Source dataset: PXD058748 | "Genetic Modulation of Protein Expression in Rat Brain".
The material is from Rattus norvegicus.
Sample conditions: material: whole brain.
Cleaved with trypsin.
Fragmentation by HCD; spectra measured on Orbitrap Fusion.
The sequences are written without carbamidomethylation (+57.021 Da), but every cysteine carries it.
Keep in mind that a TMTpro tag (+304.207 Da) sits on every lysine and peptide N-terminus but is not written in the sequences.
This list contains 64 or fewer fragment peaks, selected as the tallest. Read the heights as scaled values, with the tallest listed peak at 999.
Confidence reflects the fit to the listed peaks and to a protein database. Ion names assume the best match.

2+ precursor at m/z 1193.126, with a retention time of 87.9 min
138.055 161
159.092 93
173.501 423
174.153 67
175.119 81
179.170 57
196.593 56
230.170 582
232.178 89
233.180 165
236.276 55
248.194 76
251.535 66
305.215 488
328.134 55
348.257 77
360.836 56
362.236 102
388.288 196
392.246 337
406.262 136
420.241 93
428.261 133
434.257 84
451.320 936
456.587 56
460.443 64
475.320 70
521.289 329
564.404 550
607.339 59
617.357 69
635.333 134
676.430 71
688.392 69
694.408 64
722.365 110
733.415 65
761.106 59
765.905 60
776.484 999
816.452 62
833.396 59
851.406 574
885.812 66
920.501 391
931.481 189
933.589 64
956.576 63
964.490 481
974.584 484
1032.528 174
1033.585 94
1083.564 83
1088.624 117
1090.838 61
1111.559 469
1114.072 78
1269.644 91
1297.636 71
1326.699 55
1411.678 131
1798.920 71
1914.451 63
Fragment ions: {"451.320": "y1", "564.404": "y2", "776.484": "y4", "974.584": "y6", "1088.624": "y7", "406.262": "b1", "521.289": "b2", "635.333": "b3", "722.365": "b4", "851.406": "b5", "964.490": "b6", "1111.559": "b7", "1297.636": "b8", "1411.678": "b9", "956.576": "y6-18", "833.396": "b5-18", "607.339": "a3", "1083.564": "a7", "1269.644": "a8", "159.092": "W immonium", "305.215": "tag ion"}
First choice: TDNSEIFWNPTPDIK
Certainty: 0.90
Modified residues: only the fixed ones
Molecular formula: C96[13C]14H167N21[15N]4O33
Calculated mass: 2384.2509 Da
Bonds covered: 12 of 14
Protein match: Oxysterol-binding protein (Osbpl8, A0A0G2JXN8)
Protein positions: 671-685
Observed mass: 2384.237 Da